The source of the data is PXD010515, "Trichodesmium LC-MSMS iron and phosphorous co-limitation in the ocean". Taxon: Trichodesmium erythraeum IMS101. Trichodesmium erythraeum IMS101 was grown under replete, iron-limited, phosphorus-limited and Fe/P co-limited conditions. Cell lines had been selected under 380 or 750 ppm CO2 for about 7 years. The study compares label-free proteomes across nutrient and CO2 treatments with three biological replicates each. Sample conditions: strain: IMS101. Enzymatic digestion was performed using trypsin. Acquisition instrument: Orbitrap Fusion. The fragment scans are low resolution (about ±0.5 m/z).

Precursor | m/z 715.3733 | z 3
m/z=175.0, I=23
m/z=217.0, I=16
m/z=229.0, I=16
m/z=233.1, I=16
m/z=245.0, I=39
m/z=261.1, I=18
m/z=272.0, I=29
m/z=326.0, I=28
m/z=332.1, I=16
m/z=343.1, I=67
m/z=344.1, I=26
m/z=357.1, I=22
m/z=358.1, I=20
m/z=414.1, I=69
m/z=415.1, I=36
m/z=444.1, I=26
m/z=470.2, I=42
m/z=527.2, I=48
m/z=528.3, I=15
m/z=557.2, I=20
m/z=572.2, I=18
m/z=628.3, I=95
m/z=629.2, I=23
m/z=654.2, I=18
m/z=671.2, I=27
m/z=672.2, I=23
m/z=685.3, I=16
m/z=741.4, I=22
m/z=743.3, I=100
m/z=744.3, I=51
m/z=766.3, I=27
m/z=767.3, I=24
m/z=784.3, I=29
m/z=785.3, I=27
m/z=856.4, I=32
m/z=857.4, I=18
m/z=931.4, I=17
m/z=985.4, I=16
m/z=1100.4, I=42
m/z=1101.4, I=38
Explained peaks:
y1 +R	175.0
y3 +PA	343.1
y4 +A	414.1
y5 +L	527.2
y6 +T	628.3
y7 +D	743.3
y8 +I	856.4
y9 +E	985.4
y10 +D	1100.4
b5	572.2
b6 +V	671.2
b7 +I	784.3
b8 +F	931.4
y2-NH3	229.0
y3-NH3	326.0
b6-NH3	654.2
b7-H2O	766.3
y5 isotope	528.3
y6 isotope	629.2
y7 isotope	744.3
y8 isotope	857.4
Proposed peptide: QVSPC(cam)VIFIDEIDTLAPAR
Reliability: confident, 99%
Molecular formula: C95H154N24O30S | Bond coverage: 13 of 18 | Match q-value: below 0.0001 | Protein match: Vesicle-fusing ATPase (Tery_2337, Q112L7) | Position in protein: 465-483 | Organism: Trichodesmium erythraeum | Measured neutral mass: 2143.098 Da